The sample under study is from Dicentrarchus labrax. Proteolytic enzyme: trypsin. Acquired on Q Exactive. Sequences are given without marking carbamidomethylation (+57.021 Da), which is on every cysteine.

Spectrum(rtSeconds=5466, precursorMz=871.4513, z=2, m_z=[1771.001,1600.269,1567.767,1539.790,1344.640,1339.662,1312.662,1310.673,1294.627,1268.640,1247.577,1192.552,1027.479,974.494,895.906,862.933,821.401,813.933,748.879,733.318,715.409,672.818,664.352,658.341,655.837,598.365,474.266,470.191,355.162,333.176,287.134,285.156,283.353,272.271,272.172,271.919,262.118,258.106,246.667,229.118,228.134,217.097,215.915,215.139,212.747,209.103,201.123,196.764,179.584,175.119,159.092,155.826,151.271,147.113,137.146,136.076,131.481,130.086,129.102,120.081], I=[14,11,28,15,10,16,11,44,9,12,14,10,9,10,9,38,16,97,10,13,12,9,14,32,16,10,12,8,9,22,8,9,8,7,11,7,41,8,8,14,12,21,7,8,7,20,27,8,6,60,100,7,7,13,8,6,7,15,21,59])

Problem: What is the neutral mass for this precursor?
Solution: Applying (m/z − 1.00728) × 2 yields 1740.888 Da.

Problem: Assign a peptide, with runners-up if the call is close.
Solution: DIWPTREEIQAVER (prob. 0.98)

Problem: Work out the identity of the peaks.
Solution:
ion	m/z
y1 +R	175.119
y4 +AVE	474.266
y6 +IQ	715.409
y11 2+	664.352
y13 2+ +IW	813.933
b2 +DI	229.118
b8	1027.479
b11 +IQA	1339.662
b13 +VE	1567.767
y2-NH3	287.134
y11-NH3	1310.673
y11-NH3 2+	655.837
y12-NH3 2+	748.879
a2	201.123
precursor-NH3 2+	862.933
immonium W	159.092

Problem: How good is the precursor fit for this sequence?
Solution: The calculated m/z equals 871.4470; accordingly, the error equals +4.9 ppm.

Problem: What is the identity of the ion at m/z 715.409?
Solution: Ion y6 is the peak at m/z 715.409: the last 6 residues (IQAVER), charge 1+.

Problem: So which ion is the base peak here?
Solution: Peak m/z 159.092 -> immonium W: the immonium ion of tryptophan.